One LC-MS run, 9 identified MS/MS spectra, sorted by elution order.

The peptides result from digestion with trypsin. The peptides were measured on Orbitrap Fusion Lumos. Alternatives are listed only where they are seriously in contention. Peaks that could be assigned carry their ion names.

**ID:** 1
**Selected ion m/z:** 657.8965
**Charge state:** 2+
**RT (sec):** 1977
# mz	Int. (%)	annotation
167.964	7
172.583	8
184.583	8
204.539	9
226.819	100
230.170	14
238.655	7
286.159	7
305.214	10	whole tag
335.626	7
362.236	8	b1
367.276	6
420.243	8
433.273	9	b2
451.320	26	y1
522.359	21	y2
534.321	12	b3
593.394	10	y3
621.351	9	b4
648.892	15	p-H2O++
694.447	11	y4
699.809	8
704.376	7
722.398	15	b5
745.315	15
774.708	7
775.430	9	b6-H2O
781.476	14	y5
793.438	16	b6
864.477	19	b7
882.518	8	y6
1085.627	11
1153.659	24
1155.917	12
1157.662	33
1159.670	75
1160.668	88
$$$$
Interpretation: (+304.21)-GATSTAAK(+304.21) - confident, 99%
Calculated monoisotopic mass: 1313.7800 Da

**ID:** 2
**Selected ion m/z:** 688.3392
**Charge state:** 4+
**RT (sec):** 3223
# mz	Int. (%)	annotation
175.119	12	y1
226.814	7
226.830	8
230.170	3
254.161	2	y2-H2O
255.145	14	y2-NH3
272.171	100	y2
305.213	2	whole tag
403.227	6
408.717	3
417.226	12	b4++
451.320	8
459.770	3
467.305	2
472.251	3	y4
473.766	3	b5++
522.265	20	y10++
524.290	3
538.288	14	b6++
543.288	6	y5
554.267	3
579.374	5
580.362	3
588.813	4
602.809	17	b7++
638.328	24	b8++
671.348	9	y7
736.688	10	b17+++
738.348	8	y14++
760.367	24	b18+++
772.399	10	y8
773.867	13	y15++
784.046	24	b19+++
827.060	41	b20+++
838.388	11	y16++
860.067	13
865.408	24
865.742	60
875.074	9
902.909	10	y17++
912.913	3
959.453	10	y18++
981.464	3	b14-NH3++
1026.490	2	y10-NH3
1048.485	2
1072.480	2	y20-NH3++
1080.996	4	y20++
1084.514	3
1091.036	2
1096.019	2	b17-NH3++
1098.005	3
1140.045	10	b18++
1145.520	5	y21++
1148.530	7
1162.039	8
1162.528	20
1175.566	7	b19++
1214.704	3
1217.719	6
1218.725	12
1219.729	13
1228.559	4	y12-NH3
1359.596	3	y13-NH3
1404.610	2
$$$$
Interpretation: (+304.21)-RENELEEAVMSDRDTGAAAEPR - confident, 99%
Calculated monoisotopic mass: 2749.3262 Da

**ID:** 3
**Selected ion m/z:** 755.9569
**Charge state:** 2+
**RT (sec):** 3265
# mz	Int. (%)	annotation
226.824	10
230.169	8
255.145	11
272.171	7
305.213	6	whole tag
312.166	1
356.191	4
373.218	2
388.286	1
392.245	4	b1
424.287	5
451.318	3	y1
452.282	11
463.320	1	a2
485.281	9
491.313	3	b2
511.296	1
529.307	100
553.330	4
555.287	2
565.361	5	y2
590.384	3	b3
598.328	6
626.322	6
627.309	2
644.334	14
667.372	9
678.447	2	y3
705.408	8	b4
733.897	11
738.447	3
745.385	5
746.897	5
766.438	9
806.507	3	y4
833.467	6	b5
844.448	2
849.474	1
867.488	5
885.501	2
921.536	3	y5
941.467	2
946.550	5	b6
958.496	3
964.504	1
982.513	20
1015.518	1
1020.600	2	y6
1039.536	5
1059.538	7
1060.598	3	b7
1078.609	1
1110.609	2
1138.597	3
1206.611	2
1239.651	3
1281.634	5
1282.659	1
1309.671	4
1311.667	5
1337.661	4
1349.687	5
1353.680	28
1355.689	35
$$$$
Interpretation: (+304.21)-SVVDQINK(+304.21) - fairly confident, 90%
Calculated monoisotopic mass: 1509.9012 Da

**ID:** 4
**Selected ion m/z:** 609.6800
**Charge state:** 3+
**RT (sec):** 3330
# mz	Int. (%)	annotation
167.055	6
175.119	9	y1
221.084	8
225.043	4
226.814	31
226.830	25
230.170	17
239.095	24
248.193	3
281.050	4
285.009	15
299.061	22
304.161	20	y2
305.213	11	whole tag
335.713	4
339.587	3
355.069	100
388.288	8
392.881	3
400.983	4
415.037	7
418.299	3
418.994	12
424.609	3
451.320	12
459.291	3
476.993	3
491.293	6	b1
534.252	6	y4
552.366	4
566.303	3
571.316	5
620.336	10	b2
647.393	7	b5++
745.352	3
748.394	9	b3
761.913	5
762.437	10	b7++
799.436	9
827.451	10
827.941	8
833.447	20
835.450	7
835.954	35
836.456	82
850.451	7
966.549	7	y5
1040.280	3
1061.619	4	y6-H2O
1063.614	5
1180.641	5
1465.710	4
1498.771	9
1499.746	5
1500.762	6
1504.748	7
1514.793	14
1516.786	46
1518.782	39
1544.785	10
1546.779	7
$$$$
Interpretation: (+304.21)-WEQIK(+304.21)TEER - fairly confident, 90%
Calculated monoisotopic mass: 1826.0183 Da

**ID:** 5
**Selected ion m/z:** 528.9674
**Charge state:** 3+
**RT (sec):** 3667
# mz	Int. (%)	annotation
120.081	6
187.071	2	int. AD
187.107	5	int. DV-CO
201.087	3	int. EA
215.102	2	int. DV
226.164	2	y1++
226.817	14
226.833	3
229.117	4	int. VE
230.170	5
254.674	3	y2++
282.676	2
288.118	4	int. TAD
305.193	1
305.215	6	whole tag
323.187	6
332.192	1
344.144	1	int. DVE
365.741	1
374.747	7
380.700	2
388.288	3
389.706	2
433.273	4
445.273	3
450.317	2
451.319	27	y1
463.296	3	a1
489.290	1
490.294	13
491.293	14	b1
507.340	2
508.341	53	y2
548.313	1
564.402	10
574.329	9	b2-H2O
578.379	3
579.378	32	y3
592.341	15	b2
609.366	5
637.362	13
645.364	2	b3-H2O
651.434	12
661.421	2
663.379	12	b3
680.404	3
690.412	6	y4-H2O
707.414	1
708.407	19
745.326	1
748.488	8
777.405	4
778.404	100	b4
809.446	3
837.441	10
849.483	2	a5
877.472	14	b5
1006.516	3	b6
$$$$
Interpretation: (+304.21)-WTADVEAGK(+304.21) - confident, 99%
Calculated monoisotopic mass: 1583.8805 Da
Probable co-eluting peptide: (+304.21)-QGFAEPSLK(+304.21) (3+), giving 490.29 (b2); 564.40 (y2); 637.36 (b3); 651.43 (y3); 748.49 (y4); 837.44 (b5)

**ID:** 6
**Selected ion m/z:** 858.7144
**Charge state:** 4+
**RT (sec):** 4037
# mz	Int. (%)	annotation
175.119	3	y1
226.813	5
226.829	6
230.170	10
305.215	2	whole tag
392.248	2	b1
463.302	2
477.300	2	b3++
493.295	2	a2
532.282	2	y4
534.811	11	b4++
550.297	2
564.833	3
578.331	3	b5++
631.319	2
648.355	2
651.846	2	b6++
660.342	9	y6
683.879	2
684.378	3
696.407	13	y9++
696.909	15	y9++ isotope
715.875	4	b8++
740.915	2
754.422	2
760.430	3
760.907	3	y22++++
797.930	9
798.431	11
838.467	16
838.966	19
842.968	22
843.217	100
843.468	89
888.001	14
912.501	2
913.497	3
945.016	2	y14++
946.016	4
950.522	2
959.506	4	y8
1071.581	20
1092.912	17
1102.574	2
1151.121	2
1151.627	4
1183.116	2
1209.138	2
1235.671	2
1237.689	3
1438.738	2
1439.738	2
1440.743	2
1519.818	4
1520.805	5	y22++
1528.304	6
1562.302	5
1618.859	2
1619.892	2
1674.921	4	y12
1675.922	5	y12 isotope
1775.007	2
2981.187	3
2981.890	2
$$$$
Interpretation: (+304.21)-SEK(+304.21)DSM(+15.99)GAIDVPADK(+304.21)LWGAQTQR - fairly confident, 90%
Calculated monoisotopic mass: 3430.8336 Da

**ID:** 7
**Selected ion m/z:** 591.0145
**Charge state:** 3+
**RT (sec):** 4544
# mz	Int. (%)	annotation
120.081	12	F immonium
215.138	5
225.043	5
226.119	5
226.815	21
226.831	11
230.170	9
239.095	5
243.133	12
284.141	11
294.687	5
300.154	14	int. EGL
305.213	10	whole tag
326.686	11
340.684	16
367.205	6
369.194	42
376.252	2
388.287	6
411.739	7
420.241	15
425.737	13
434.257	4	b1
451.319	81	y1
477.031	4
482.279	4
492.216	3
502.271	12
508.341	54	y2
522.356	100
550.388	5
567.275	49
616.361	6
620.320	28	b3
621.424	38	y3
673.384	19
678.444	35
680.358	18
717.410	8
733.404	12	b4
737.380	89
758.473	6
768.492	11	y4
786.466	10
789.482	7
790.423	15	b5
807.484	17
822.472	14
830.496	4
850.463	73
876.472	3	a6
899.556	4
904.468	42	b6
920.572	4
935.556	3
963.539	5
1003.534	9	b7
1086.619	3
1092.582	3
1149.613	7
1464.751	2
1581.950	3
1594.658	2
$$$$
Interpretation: (+304.21)-EEGLGNVFIGK(+304.21) - confident, 99%
Calculated monoisotopic mass: 1770.0173 Da
Probable co-eluting peptide: (+304.21)-DM(+15.99)IGILEGVAK(+304.21) (3+), giving 522.36 (y2); 567.28 (b2); 678.44 (y4); 680.36 (b3); 737.38 (b4); 807.48 (y5); 850.46 (b5); 920.57 (y6); 1149.61 (b8)

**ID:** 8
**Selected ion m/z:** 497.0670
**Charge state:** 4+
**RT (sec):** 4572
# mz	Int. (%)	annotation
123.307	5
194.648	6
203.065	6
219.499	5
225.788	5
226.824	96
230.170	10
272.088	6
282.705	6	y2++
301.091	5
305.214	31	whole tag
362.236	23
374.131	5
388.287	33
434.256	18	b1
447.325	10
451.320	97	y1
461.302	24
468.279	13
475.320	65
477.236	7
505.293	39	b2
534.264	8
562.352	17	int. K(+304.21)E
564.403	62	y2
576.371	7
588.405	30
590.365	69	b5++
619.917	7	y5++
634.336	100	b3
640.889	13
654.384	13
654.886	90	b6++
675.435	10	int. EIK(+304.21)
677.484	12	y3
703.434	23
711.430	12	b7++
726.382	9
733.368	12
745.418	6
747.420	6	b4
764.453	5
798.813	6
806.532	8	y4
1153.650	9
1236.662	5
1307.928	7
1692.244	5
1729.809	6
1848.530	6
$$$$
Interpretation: (+304.21)-EAEIK(+304.21)ELLK(+304.21) - confident, 99%
Calculated monoisotopic mass: 1984.2390 Da

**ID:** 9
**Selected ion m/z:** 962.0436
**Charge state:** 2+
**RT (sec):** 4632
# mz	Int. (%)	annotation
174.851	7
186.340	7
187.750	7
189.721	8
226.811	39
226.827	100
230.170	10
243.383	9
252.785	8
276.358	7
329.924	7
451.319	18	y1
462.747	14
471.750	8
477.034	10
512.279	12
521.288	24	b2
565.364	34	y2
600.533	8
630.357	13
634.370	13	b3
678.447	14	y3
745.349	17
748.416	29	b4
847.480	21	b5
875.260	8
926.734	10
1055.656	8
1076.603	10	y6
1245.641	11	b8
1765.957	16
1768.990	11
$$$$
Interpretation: (+304.21)-TDLNVDPWINK(+304.21) - confident, 99%
Calculated monoisotopic mass: 1922.0759 Da